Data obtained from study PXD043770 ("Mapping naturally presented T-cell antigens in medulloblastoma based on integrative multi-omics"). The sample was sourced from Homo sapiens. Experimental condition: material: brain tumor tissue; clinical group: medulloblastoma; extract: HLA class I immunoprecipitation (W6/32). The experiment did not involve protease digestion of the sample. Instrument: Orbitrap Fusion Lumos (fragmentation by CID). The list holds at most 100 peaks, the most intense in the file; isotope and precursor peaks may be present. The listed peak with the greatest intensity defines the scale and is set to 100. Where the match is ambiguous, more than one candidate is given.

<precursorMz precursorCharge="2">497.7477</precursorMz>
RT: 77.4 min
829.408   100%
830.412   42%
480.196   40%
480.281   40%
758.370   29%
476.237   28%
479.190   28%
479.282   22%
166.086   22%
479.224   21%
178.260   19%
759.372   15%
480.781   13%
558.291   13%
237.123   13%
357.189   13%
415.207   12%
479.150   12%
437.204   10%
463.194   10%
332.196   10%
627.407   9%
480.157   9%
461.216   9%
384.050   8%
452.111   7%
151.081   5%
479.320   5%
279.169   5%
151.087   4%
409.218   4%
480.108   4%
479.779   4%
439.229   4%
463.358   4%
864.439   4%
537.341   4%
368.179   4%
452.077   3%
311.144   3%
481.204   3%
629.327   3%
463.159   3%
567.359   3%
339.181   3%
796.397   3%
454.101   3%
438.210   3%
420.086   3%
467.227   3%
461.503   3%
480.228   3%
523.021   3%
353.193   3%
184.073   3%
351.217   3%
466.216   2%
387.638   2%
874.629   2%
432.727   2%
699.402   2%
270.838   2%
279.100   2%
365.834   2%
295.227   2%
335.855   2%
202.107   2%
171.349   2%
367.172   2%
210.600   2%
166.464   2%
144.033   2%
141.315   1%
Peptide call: LPFAEAEAF - confident
Modifications: none; Calculated mass: 993.4807 Da; Precursor mass error: +0.1 ppm; Intensity explained: 36%; Backbone bonds with an ion: 4 of 8; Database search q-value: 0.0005; Source protein: MAP7 domain-containing protein 1 (MAP7D1, Q3KQU3); Taxon: Homo sapiens; Residues the ladder does not order: L1-E5
Ion assignments: 166.086 [y1], 237.123 [y2], 437.204 [y4], 438.210 [y4 M+1], 558.291 [b5], 629.327 [b6], 758.370 [b7], 759.372 [b7 M+1], 829.408 [b8], 830.412 [b8 M+1]